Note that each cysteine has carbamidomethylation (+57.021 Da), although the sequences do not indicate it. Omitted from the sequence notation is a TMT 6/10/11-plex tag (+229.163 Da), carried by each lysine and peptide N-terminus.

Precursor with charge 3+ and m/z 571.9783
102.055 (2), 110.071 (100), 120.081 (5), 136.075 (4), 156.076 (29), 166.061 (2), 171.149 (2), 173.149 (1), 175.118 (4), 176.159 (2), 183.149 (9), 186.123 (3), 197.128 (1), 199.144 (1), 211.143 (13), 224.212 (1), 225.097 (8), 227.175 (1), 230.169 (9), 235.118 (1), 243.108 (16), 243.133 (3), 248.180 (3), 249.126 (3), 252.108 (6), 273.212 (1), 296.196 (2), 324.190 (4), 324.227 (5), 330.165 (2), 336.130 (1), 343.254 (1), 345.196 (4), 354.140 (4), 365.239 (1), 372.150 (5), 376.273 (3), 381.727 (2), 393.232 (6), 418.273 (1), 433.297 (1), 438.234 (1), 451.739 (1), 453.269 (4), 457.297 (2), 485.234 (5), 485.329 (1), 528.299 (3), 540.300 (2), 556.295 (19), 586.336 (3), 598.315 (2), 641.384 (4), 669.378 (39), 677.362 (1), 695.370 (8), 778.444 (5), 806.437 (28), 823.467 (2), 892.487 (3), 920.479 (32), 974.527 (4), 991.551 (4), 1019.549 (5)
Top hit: YYLHNVPLLESH (99%)
Formula: C78[13C]4H121N18[15N]O21; Theoretical neutral mass: 1712.9089 Da; Intensity explained: 86%; Bonds covered: 11 of 11; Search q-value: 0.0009; Measured neutral mass: 1712.913 Da; Cleavage: one end was not made by the enzyme; Order not fixed by the main ion series: none
Annotation: 102.055 -> imm E, 110.071 -> imm H, 136.075 -> imm Y, 156.076 -> y1, 183.149 -> int(PL-CO), 197.128 -> int(VP), 211.143 -> int(PL), 225.097 -> y2-H2O, 227.175 -> int(LL), 230.169 -> intact tag, 243.108 -> y2, 243.133 -> int(LE), 252.108 -> int(HN), 324.227 -> int(PLL), 330.165 -> int(LES), 354.140 -> y3-H2O, 365.239 -> a1, 372.150 -> y3, 393.232 -> b1, 451.739 -> b5-H2O++, 453.269 -> int(PLLE), 485.234 -> y4, 528.299 -> a2, 540.300 -> int(PLLES), 556.295 -> b2, 598.315 -> y5, 641.384 -> a3, 669.378 -> b3, 677.362 -> y6-H2O, 695.370 -> y6, 778.444 -> a4, 806.437 -> b4, 892.487 -> a5, 920.479 -> b5, 991.551 -> a6, 1019.549 -> b6

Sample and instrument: The sample was prepared from Nematostella vectensis. Recorded for this sample: material: decellularized mesoglea (extracellular matrix). Enzyme used for proteolysis: trypsin. Measurements were performed with Q Exactive as the instrument.